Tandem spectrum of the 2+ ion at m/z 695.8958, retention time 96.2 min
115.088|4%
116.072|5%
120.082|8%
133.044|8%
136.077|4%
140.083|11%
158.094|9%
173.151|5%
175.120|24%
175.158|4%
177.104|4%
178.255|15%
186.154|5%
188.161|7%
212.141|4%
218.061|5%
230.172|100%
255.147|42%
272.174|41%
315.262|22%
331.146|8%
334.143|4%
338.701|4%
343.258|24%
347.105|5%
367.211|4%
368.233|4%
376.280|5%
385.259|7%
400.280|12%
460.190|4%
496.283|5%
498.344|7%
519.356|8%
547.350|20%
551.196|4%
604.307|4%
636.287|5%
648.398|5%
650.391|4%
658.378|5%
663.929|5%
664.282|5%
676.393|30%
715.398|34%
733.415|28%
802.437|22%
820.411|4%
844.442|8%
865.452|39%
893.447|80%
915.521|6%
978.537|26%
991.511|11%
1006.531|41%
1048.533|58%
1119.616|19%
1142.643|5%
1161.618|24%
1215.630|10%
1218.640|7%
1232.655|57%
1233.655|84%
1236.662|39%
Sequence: [TMT6plex]-LGFEGC[Carbamidomethyl]IIPR (0.99)
Formula: C60[13C]4H104N15[15N]O16S
Error: +9.3 ppm
Protein: DNA repair protein RadA (radA, B8G1T4)
Residues: 410-419
Taxon: Desulfitobacterium hafniense
Neutral mass: 1389.777 Da
Order taken from the database: none
Labelled peaks: 120.082 -> imm. F | 133.044 -> imm. C(cam) | 158.094 -> y1-17 | 175.120 -> y1 | 218.061 -> internal-GC[Carbamidomethyl] | 230.172 -> tag ion | 255.147 -> y2-17 | 272.174 -> y2 | 315.262 -> a1 | 331.146 -> internal-GC[Carbamidomethyl]I | 334.143 -> internal-GFE | 343.258 -> b1 | 347.105 -> internal-EGC[Carbamidomethyl] | 368.233 -> y3-17 | 385.259 -> y3 | 400.280 -> b2 | 460.190 -> internal-EGC[Carbamidomethyl]I | 498.344 -> y4 | 519.356 -> a3 | 547.350 -> b3 | 648.398 -> a4 | 658.378 -> y5 | 676.393 -> b4 | 715.398 -> y6 | 733.415 -> b5 | 844.442 -> y7 | 865.452 -> a6 | 893.447 -> b6 | 978.537 -> a7 | 991.511 -> y8 | 1006.531 -> b7 | 1048.533 -> y9 | 1119.616 -> b8

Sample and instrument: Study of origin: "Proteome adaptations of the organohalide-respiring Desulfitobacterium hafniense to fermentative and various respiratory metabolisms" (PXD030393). In terms of species, the sample is from Desulfitobacterium hafniense DCB-2. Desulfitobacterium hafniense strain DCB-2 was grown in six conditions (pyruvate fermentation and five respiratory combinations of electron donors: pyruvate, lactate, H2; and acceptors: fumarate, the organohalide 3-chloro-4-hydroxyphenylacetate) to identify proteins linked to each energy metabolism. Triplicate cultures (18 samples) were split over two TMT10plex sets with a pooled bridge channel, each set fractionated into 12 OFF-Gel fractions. Sample conditions: strain: DCB-2; material: cells; extract: OFF-Gel peptide fraction; fraction: 07. enzyme=trypsin. Which instrument and fragmentation? Orbitrap Fusion Lumos and HCD.